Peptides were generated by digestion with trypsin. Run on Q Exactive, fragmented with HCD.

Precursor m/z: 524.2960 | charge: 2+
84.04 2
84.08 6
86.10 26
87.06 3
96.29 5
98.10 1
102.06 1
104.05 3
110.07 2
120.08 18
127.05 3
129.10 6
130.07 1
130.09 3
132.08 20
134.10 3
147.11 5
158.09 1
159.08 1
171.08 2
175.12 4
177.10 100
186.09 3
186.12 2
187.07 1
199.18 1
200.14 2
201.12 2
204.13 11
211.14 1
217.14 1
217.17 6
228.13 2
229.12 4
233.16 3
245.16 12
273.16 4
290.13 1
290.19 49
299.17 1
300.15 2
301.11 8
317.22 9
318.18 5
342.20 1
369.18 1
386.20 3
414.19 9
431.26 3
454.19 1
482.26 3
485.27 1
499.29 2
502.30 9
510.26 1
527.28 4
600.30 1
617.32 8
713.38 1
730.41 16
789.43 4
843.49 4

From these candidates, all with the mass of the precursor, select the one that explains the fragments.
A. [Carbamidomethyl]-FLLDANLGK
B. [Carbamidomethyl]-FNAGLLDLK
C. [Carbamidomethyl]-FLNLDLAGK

Option A: [Carbamidomethyl]-FLLDANLGK. A count of matched b and y ions gives 9 for A, 2 for B and 5 for C.

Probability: 90%
Fragment matches: {"84.08": "immonium K-NH3", "86.10": "immonium L/I", "87.06": "immonium N", "120.08": "immonium F", "129.10": "y1-H2O", "130.09": "y1-NH3", "147.11": "y1", "158.09": "internal-AN-CO", "159.08": "internal-DA-CO", "177.10": "a1", "186.09": "internal-AN", "186.12": "y2-H2O", "187.07": "internal-DA", "200.14": "internal-NL-CO", "201.12": "internal-LD-CO", "204.13": "y2", "228.13": "internal-NL", "229.12": "internal-LD", "290.19": "a2", "299.17": "internal-ANL", "300.15": "internal-LDA", "301.11": "internal-DAN", "317.22": "y3", "318.18": "b2", "342.20": "internal-LLD", "414.19": "internal-LDAN", "431.26": "b3", "485.27": "y5-NH3", "502.30": "y5", "600.30": "y6-NH3", "617.32": "b5", "713.38": "y7-NH3", "730.41": "y7", "843.49": "y8"}